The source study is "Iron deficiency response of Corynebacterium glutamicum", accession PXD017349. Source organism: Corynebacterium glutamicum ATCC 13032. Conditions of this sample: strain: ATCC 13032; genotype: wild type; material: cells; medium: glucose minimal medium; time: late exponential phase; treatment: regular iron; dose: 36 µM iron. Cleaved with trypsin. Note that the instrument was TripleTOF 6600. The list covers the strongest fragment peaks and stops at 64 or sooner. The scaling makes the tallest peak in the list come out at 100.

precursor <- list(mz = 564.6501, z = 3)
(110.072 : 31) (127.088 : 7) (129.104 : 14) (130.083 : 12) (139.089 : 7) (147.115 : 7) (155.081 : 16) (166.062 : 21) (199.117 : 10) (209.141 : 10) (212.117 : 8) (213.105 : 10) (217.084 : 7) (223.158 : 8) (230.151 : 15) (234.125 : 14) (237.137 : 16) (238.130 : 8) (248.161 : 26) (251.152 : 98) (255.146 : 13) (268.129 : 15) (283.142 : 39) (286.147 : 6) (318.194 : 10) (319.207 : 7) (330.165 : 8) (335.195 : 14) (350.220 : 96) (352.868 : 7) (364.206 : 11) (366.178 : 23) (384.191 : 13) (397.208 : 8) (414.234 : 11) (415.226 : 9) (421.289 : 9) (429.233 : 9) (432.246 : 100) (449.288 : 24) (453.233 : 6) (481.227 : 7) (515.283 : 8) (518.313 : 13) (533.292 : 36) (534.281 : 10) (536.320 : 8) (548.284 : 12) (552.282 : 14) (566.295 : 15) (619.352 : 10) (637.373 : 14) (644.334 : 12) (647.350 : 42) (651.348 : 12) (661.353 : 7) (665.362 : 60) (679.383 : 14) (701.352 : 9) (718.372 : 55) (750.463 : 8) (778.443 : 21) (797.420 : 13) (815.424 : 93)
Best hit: IHVVSELVPGQTPSTK (very high, 99%)
PTMs: none
Molecular formula: C75H126N20O24
Calculated monoisotopic mass: 1690.9254 Da
Matched intensity: 76%
Bond coverage: 14 of 15
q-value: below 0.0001
Protein's organism: Corynebacterium glutamicum
Measured neutral mass: 1690.928 Da
Order taken from the database: I1-H2
Identified fragments:
y(1)	147.12
y(2)	248.16
y(3)	335.20
y(4)	432.25
y(5)	533.29
y(6)	661.35
y(7)	718.37
y(8)	815.42
b(2)	251.15
b(3)	350.22
b(4)	449.29
b(5)	536.32
b(6)	665.36
b(7)	778.44
b(13)^2+	679.38
y(2)-H2O	230.15
y(4)-H2O	414.23
y(4)-NH3	415.23
y(5)-H2O	515.28
y(6)-NH3	644.33
y(7)-NH3	701.35
y(8)-H2O	797.42
b(5)-H2O	518.31
b(6)-H2O	647.35
a(2)	223.16
a(6)	637.37
PG-CO internal	127.09
PG internal	155.08
HV-CO internal	209.14
SE internal	217.08
HV internal	237.14
PGQ internal	283.14
SEL internal	330.17
PGQT internal	384.19
VSEL internal	429.23
imm(H)	110.07